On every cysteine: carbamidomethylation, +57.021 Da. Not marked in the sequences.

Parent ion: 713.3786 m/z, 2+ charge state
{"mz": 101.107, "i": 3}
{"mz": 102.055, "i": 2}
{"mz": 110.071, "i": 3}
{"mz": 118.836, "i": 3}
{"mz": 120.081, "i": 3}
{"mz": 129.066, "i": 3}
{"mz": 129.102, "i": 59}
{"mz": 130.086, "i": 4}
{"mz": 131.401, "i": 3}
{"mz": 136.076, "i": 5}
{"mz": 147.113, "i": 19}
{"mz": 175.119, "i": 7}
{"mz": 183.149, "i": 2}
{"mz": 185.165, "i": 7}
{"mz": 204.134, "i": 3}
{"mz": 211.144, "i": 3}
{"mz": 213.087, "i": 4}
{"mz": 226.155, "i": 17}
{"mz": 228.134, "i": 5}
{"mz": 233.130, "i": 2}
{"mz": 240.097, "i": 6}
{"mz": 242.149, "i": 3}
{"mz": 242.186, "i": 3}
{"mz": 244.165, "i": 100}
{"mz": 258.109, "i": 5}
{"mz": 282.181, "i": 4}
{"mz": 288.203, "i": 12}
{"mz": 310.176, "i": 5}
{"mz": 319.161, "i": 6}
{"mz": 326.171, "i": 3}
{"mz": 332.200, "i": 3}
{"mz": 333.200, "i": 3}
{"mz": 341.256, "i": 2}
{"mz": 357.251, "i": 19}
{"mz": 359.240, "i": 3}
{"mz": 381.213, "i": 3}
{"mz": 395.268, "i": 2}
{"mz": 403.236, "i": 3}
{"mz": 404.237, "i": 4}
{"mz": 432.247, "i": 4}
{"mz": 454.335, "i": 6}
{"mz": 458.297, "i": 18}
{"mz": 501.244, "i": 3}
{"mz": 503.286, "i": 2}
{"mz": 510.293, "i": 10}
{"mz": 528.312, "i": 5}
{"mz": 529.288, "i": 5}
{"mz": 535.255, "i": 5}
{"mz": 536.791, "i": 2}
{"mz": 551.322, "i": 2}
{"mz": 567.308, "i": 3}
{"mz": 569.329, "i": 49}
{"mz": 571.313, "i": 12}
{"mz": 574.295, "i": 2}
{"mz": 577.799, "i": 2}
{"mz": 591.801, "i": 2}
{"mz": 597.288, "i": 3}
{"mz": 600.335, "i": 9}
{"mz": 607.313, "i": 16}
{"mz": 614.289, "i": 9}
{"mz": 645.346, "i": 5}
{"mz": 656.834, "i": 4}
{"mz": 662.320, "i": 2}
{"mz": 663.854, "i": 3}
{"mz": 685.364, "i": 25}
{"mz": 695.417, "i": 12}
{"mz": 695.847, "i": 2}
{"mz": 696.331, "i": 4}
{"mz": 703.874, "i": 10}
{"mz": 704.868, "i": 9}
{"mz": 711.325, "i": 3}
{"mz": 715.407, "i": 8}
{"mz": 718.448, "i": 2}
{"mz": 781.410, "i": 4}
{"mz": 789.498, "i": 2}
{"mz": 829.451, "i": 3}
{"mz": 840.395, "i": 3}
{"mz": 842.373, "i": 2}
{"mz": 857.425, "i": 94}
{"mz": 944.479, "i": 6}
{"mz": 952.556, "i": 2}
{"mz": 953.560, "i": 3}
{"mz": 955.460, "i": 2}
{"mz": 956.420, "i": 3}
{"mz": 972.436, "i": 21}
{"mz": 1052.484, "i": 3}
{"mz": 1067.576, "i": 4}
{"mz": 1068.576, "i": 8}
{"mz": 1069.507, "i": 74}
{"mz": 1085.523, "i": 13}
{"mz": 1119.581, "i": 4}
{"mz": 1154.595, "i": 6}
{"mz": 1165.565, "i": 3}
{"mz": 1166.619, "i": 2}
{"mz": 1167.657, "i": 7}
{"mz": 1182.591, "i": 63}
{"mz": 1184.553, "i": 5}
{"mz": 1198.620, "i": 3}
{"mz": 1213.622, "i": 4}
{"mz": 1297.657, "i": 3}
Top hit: INNFRPDPDLPK
Assignment confidence: high, 99%
Molecular formula: C64H100N18O19 | Calculated mass: 1424.7412 Da | Share of listed intensity explained: 60% | Backbone bonds with an ion: 7 of 11 | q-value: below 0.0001
Annotation: 244.165 [y2], 857.425 [b7], 1069.507 [b9], 1182.591 [b10], 129.102 [y1-H2O], 569.329 [y5], 147.113 [y1], 357.251 [y3], 226.155 [y2-H2O], 704.868 [p-NH3²⁺], 1154.595 [a10], 645.346 [b5], 535.255 [b9²⁺], 228.134 [b2], 130.086 [y1-NH3], 213.087 [internal-PD], 781.410 [y7], 656.834 [y11²⁺], 211.144 [internal-LP], 326.171 [internal-PDL], 1165.565 [b10-NH3], 1198.620 [y10], 101.107 [imm(K)], 1052.484 [b9-NH3], 120.081 [imm(F)], 840.395 [b7-NH3], 551.322 [y5-H2O], 183.149 [internal-LP-CO], 591.801 [b10²⁺]

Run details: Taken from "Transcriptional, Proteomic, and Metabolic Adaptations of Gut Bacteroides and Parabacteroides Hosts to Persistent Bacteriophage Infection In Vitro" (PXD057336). Digest: trypsin. Mass spectrometer Orbitrap Exploris 480, fragmentation HCD.